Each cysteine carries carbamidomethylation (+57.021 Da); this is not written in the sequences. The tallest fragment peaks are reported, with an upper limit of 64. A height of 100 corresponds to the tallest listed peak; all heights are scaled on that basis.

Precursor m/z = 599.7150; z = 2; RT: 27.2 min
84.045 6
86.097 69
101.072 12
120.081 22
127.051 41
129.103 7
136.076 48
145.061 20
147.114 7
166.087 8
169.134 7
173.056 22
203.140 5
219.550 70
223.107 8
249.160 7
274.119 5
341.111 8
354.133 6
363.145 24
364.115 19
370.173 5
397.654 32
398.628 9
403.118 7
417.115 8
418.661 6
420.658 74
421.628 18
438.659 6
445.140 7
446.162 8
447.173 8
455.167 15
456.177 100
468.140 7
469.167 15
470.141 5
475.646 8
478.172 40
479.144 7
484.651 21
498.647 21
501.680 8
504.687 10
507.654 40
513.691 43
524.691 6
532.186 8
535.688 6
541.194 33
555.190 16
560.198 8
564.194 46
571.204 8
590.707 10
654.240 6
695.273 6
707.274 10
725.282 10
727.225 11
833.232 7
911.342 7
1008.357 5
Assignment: GDDGESYAYLA + a calcium ion in place of two protons (+37.947 Da) (site open) (confidence 0.40); alternatively other (confidence 0.60)
Peak assignments:
- L/I immonium, 86.097
- Y immonium, 136.076
- b2, 173.056
- a2, 145.061
- precursor-H2O 2+, 590.707
- y8, 911.342
- b8, 833.232
- y2, 203.140
- y9-H2O, 1008.357

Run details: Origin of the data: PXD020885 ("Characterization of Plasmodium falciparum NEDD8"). The sample was taken from Saccharomyces cerevisiae. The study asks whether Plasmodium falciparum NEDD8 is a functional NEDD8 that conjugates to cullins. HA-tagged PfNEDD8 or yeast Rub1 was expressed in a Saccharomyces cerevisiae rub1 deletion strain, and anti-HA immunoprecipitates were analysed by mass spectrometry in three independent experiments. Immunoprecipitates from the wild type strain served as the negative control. Protease used: trypsin. For these measurements the instrument was Q Exactive HF and fragmentation was done by HCD.